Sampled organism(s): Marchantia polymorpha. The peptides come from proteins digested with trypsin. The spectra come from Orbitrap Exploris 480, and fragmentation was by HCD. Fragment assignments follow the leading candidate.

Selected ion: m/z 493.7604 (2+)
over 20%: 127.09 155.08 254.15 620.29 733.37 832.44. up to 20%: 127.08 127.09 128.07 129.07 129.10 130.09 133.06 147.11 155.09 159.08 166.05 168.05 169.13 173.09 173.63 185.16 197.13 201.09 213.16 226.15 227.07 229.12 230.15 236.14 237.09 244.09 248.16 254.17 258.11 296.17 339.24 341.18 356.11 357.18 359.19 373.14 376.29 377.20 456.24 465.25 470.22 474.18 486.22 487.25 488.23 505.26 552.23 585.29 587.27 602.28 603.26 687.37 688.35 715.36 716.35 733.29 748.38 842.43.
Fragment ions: 147.11 y1, 248.16 y2, 377.20 y3, 505.26 y4, 620.29 y5, 733.37 y6, 832.44 y7, 465.25 y8²⁺, 155.08 b2, 254.15 b3, 129.10 y1-H2O, 130.09 y1-NH3, 230.15 y2-H2O, 359.19 y3-H2O, 487.25 y4-H2O, 488.23 y4-NH3, 602.28 y5-H2O, 603.26 y5-NH3, 715.36 y6-H2O, 716.35 y6-NH3, 456.24 y8-H2O²⁺, 236.14 b3-H2O, 127.09 a2, 226.15 a3, 169.13 internal PV-CO, 185.16 internal VI-CO, 197.13 internal PV, 213.16 internal VI, 229.12 internal ID, 244.09 internal DQ, 258.11 internal QE, 357.18 internal IDQ, 373.14 internal DQE, 474.18 internal DQET, 486.22 internal IDQE
Possible identities: {"GPVIDQETK": 0.99}
Modifications: none; Chemical formula: C42H71N11O16; Theoretical neutral mass: 985.5080 Da; Error: -1.8 ppm; Explained intensity: 87%; Bonds covered: 8 of 8; Organism: Marchantia polymorpha; Observed mass: 985.506 Da